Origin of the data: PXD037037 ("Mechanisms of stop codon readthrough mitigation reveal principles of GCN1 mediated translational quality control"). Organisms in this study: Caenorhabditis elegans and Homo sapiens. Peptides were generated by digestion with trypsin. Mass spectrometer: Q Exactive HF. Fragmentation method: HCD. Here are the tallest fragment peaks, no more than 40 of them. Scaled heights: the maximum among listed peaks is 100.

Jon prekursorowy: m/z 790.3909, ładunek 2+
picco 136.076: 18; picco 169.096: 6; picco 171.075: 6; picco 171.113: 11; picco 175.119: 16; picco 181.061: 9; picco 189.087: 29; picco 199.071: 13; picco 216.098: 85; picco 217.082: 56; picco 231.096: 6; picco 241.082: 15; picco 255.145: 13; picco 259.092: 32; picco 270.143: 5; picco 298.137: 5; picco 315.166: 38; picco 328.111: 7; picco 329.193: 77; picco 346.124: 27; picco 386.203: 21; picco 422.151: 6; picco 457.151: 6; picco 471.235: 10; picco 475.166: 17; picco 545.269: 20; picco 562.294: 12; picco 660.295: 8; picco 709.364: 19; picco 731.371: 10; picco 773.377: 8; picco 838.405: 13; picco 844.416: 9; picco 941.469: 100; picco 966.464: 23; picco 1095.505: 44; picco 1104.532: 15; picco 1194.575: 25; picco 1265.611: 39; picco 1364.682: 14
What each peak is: 216.098 = b2; 1095.505 = y10; 1265.611 = y12; 315.166 = b3; 1194.575 = y11; 966.464 = y9; 386.203 = b4; 545.269 = y6-NH3; 709.364 = y7; 175.119 = y1; 1364.682 = y13; 199.071 = b2-NH3; 838.405 = y8; 562.294 = y6; 171.113 = internal VA; 298.137 = b3-NH3
Likeliest peptide: SQVAVEQEFGTASAR
P(correct): 0.99
Elemental formula: C66H106N20O25
Theoretical neutral mass: 1578.7638 Da
Mass error: +2.2 ppm
Backbone bonds with an ion: 9 of 14
Protein match: Carboxylic ester hydrolase (cest-17, Q21266)
Taxon: Caenorhabditis elegans